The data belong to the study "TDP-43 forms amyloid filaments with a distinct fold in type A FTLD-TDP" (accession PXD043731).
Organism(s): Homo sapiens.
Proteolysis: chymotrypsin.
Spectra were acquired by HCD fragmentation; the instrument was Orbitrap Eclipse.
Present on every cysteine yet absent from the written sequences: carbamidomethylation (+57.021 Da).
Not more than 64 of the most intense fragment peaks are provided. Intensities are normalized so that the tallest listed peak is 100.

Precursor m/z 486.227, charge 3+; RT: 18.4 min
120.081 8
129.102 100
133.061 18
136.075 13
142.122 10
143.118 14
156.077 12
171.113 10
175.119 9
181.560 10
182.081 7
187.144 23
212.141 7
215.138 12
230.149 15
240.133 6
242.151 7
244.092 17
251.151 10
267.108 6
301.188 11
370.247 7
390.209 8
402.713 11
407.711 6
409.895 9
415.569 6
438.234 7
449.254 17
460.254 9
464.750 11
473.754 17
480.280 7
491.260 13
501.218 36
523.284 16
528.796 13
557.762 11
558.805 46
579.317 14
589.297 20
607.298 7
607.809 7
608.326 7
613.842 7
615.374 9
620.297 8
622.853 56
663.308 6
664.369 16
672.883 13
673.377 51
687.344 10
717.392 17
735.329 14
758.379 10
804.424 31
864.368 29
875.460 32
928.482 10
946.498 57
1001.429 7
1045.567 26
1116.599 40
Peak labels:
| m/z | ion |
|---|---|
| 175.119 | y1 |
| 244.092 | b2 |
| 390.209 | y3 |
| 438.234 | b4-H2O |
| 491.260 | y4 |
| 501.218 | y8^2 |
| 557.762 | y9^2 |
| 607.298 | y10^2 |
| 620.297 | y5 |
| 735.329 | y6 |
| 864.368 | y7 |
| 1001.429 | y8 |
ID: DQVLHEDETTNR
ID confidence: confident, 99%
Modified residues: none; Monoisotopic mass: 1455.6590 Da; Backbone bonds with an ion: 9 of 11; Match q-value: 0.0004; From protein: Guanine nucleotide-binding protein G(o) subunit alpha (GNAO1, P09471); Taxon: Homo sapiens; Precursor neutral mass: 1455.659 Da; Specificity: one end was not made by the enzyme; Order taken from the database: D1-Q2, T10-N11